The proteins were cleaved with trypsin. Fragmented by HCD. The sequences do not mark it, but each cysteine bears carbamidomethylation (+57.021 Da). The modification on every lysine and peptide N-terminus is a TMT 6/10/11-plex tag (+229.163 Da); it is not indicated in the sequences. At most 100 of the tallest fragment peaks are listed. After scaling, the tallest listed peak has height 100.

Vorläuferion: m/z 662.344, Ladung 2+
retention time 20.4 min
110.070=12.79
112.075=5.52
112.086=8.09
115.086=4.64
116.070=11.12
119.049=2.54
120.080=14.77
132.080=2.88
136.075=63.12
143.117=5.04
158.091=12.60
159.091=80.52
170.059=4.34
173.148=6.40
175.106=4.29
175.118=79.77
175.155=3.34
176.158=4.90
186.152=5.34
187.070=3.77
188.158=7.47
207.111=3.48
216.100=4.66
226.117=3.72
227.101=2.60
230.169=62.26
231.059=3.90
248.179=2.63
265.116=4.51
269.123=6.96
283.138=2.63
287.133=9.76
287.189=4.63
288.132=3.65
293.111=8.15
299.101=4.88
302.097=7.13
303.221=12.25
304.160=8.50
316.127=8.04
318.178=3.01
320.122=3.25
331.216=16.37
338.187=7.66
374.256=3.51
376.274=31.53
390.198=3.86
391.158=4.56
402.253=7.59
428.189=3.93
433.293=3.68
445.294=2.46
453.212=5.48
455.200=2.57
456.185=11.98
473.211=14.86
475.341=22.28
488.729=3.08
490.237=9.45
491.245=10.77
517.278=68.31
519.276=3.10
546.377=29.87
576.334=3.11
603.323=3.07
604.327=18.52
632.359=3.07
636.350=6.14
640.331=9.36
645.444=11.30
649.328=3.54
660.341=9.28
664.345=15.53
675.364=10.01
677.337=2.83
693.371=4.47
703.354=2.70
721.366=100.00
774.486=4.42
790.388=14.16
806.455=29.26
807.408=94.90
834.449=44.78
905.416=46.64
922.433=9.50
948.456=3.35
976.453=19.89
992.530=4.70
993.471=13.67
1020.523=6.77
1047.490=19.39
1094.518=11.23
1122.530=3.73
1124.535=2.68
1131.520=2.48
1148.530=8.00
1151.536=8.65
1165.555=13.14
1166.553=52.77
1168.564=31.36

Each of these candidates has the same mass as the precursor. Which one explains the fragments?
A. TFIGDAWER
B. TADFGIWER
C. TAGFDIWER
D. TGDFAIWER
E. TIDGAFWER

B. In terms of matched b and y ions, the counts are 7 for A, 15 for B, 11 for C, 9 for D and 7 for E.

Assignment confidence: almost certain, 99%
Marked peaks:
175.12  y1+
304.16  y2+
490.24  y3+
603.32  y4+
660.34  y5+
807.41  y6+
922.43  y7+
993.47  y8+
331.22  b1+
402.25  b2+
517.28  b3+
664.35  b4+
721.37  b5+
834.45  b6+
1020.52  b7+
158.09  y1-NH3+
287.13  y2-NH3+
473.21  y3-NH3+
790.39  y6-NH3+
905.42  y7-NH3+
453.21  y7-NH3++
976.45  y8-NH3+
488.73  y8-NH3++
703.35  b5-H2O+
303.22  a1+
374.26  a2+
636.35  a4+
693.37  a5+
806.46  a6+
992.53  a7+
187.07  int. AD
288.13  int. WE-CO
316.13  int. WE
318.18  int. FGI
320.12  int. DFG
391.16  int. ADFG
112.09  imm R-NH3
120.08  imm F
159.09  imm W
230.17  whole tag